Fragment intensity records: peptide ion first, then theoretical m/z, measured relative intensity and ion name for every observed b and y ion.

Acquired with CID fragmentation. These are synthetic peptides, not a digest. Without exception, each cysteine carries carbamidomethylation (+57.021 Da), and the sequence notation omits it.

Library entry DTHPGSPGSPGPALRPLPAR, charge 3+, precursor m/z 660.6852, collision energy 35
217.082 : 1 (b2),
226.100 : 1 (b4^2+),
246.156 : 1 (y2),
277.176 : 1 (y5^2+),
298.127 : 1 (b6^2+),
343.209 : 1 (y3),
354.141 : 34 (b3),
355.227 : 5 (y6^2+),
375.164 : 1 (b8^2+),
411.769 : 1 (y7^2+),
447.288 : 1 (y8^2+),
451.194 : 2 (b4),
456.293 : 1 (y4),
467.207 : 1 (b10^2+),
495.717 : 1 (b11^2+),
495.814 : 1 (y9^2+),
508.215 : 2 (b5),
524.325 : 1 (y10^2+),
544.244 : 3 (b12^2+),
553.346 : 5 (y5),
572.851 : 15 (y11^2+),
595.247 : 15 (b6),
616.367 : 9 (y12^2+),
644.878 : 5 (y13^2+),
692.300 : 2 (b7),
693.404 : 100 (y14^2+),
709.447 : 1 (y6),
714.355 : 2 (b15^2+),
736.920 : 25 (y15^2+),
749.321 : 2 (b8),
762.881 : 1 (b16^2+),
765.431 : 30 (y16^2+),
819.423 : 5 (b17^2+),
822.531 : 1 (y7),
836.353 : 4 (b9),
893.568 : 1 (y8),
933.011 : 1 (y19^2+),
990.428 : 2 (b11),
990.621 : 2 (y9),
1047.642 : 1 (y10),
1087.480 : 1 (b12),
1144.695 : 1 (y11),
1231.727 : 1 (y12),
1271.601 : 1 (b14),
1427.703 : 1 (b15)

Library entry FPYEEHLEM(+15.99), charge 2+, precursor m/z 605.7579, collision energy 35
245.128 : 8 (b2),
273.123 : 1 (y4^2+),
295.096 : 8 (y2),
402.166 : 1 (y6^2+),
402.172 : 1 (b6^2+),
408.180 : 13 (y3),
408.192 : 13 (b3),
458.714 : 5 (b7^2+),
483.697 : 16 (y7^2+),
523.235 : 51 (b8^2+),
532.224 : 100 (y8^2+),
537.234 : 6 (b4),
545.239 : 7 (y4),
666.277 : 3 (b5),
674.281 : 8 (y5),
803.324 : 29 (y6),
803.336 : 29 (b6),
916.420 : 30 (b7),
966.387 : 35 (y7),
1045.463 : 30 (b8),
1063.440 : 8 (y8)

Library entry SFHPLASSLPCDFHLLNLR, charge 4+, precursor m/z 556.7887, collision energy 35
201.627 : 1 (y3^2+),
235.108 : 1 (b2),
235.113 : 1 (b4^2+),
258.169 : 1 (y4^2+),
288.203 : 1 (y2),
327.174 : 1 (b6^2+),
343.194 : 1 (y8^3+),
370.690 : 1 (b7^2+),
383.240 : 1 (y6^2+),
396.538 : 1 (y9^3+),
402.246 : 1 (y3),
414.206 : 1 (b8^2+),
428.889 : 27 (y10^3+),
456.774 : 11 (y7^2+),
466.583 : 2 (y11^3+),
469.219 : 1 (b4),
470.748 : 17 (b9^2+),
495.594 : 1 (y12^3+),
548.284 : 17 (y14^3+),
582.303 : 1 (b5),
585.979 : 1 (y15^3+),
594.303 : 1 (y9^2+),
599.290 : 1 (b11^2+),
618.329 : 1 (y16^3+),
628.414 : 1 (y5),
642.830 : 100 (y10^2+),
646.317 : 1 (b17^3+),
653.341 : 1 (b6),
656.803 : 1 (b12^2+),
684.012 : 1 (b18^3+),
699.372 : 3 (y11^2+),
713.039 : 1 (y18^3+),
730.337 : 1 (b13^2+),
740.373 : 1 (b7),
742.888 : 2 (y12^2+),
765.473 : 1 (y6),
786.404 : 1 (y13^2+),
821.922 : 1 (y14^2+),
827.405 : 4 (b8),
855.409 : 1 (b15^2+),
878.464 : 1 (y15^2+),
911.951 : 1 (b16^2+),
940.489 : 4 (b9),
1027.568 : 1 (y8)

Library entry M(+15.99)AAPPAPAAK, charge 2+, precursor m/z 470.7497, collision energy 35
147.113 : 1 (y1),
218.150 : 1 (y2),
219.080 : 35 (b2),
229.142 : 1 (y5^2+),
277.668 : 1 (y6^2+),
289.187 : 1 (y3),
290.117 : 31 (b3),
326.195 : 2 (y7^2+),
361.713 : 1 (y8^2+),
386.240 : 4 (y4),
387.170 : 1 (b4),
397.232 : 1 (y9^2+),
457.277 : 4 (y5),
484.222 : 1 (b5),
554.330 : 3 (y6),
555.260 : 2 (b6),
651.382 : 100 (y7),
652.312 : 30 (b7),
722.420 : 11 (y8),
723.349 : 3 (b8),
793.457 : 2 (y9),
794.387 : 1 (b9)

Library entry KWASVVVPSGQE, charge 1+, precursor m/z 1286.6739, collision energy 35
386.219 : 1 (b3),
420.173 : 1 (y4),
473.251 : 1 (b4),
517.225 : 18 (y5),
572.319 : 6 (b5),
616.294 : 8 (y6),
671.388 : 13 (b6),
715.362 : 1 (y7),
770.456 : 100 (b7),
814.430 : 1 (y8),
867.509 : 3 (b8),
901.463 : 2 (y9),
954.541 : 4 (b9),
972.500 : 2 (y10),
1011.562 : 5 (b10),
1139.621 : 21 (b11),
1158.579 : 5 (y11)

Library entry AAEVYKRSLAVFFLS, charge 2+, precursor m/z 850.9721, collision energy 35
272.124 : 10 (b3),
366.202 : 2 (y3),
371.193 : 11 (b4),
453.246 : 1 (b8^2+),
509.788 : 2 (b9^2+),
513.271 : 7 (y4),
520.300 : 1 (y9^2+),
534.256 : 10 (b5),
545.306 : 7 (b10^2+),
584.348 : 1 (y10^2+),
594.840 : 13 (b11^2+),
612.339 : 6 (y5),
662.351 : 7 (b6),
665.880 : 6 (y11^2+),
668.375 : 47 (b12^2+),
683.376 : 7 (y6),
715.414 : 14 (y12^2+),
741.909 : 56 (b13^2+),
779.935 : 4 (y13^2+),
796.460 : 2 (y7),
798.451 : 100 (b14^2+),
815.454 : 3 (y14^2+),
818.452 : 21 (b7),
883.492 : 1 (y8),
905.484 : 9 (b8),
1018.568 : 30 (b9),
1039.594 : 13 (y9),
1089.605 : 36 (b10),
1167.688 : 10 (y10),
1188.674 : 87 (b11),
1330.752 : 8 (y11),
1335.742 : 14 (b12),
1429.820 : 1 (y12),
1482.810 : 3 (b13),
1558.863 : 1 (y13)

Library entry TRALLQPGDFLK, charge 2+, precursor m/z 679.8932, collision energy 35
258.156 : 5 (b2),
260.197 : 8 (y2),
329.193 : 2 (b3),
342.214 : 1 (b6^2+),
407.265 : 46 (y3),
419.251 : 1 (b8^2+),
442.277 : 8 (b4),
459.258 : 2 (y8^2+),
476.764 : 4 (b9^2+),
515.800 : 1 (y9^2+),
522.292 : 7 (y4),
550.298 : 11 (b10^2+),
551.319 : 2 (y10^2+),
555.361 : 34 (b5),
579.314 : 4 (y5),
606.840 : 5 (b11^2+),
629.369 : 2 (y11^2+),
676.366 : 1 (y6),
683.420 : 19 (b6),
780.473 : 2 (b7),
804.425 : 5 (y7),
837.494 : 6 (b8),
917.509 : 10 (y8),
952.521 : 100 (b9),
1030.593 : 3 (y9),
1099.589 : 40 (b10),
1101.630 : 12 (y10),
1212.674 : 45 (b11)

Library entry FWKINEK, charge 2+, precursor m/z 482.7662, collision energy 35
147.113 : 4 (y1),
252.145 : 1 (y4^2+),
276.155 : 2 (y2),
288.171 : 1 (b4^2+),
316.192 : 3 (y5^2+),
334.155 : 33 (b2),
345.192 : 1 (b5^2+),
390.198 : 9 (y3),
409.232 : 21 (y6^2+),
409.713 : 21 (b6^2+),
462.250 : 2 (b3),
503.282 : 35 (y4),
575.334 : 6 (b4),
631.377 : 100 (y5),
689.377 : 2 (b5),
817.457 : 9 (y6),
818.420 : 10 (b6)